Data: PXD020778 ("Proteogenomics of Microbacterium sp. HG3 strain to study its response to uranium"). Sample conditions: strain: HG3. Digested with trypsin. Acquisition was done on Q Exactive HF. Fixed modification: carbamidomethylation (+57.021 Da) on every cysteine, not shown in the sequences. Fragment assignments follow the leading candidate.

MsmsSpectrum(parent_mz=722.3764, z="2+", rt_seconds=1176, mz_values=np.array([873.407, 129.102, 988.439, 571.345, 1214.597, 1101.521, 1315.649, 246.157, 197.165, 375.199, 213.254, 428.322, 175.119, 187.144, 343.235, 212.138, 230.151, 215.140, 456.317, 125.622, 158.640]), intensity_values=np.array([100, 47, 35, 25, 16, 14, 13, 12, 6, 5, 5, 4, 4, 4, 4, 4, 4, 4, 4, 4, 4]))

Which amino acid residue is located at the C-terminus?
R, that is, arginine.

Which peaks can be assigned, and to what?
175.119: y1
246.157: y2
375.199: y3
873.407: y8
988.439: y9
1101.521: y10
1214.597: y11
1315.649: y12
230.151: b2
343.235: b3
456.317: b4
571.345: b5
212.138: b2-H2O
428.322: a4
187.144: TL-CO internal
215.140: TL internal

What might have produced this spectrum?
KTLIDPNATDEAR - firm, 99%

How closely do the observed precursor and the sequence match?
The expected m/z is 722.3755, making the error +1.2 ppm.

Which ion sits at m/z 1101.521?
The peak at m/z 1101.521 is assigned to y10, which represents the last 10 residues (IDPNATDEAR), charge 1+.